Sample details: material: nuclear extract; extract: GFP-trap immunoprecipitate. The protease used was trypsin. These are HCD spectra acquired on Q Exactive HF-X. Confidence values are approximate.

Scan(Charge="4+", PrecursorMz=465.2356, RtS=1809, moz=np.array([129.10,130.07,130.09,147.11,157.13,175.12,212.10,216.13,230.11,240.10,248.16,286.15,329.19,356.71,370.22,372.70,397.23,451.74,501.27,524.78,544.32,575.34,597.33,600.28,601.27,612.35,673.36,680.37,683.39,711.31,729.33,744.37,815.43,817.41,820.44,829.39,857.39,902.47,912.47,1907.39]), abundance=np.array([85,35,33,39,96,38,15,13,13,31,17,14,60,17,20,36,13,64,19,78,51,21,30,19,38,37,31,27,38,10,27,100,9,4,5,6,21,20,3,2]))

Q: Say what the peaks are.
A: 175.12 is y1, 329.19 is y3, 544.32 is y5, 673.36 is y6, 372.70 is y7^2+, 815.43 is y8, 902.47 is y9, 451.74 is y9^2+, 501.27 is y10^2+, 286.15 is b2, 601.27 is b4, 729.33 is b5, 857.39 is b6, 711.31 is b5-18, 212.10 is internal SAA-18, 230.11 is internal SAA

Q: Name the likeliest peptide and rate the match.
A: ERWEQQVSAAESKPGR
Conf.: 99%
Close rivals: none found

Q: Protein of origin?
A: BCL-6 corepressor (Bcor, Q8CGN4), residues 1219 to 1234.

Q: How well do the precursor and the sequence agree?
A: That is an error of +0.2 ppm, since the calculated m/z is 465.2355.

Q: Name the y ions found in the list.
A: y1, y3, y5, y6, y7, y8, y9 and y10.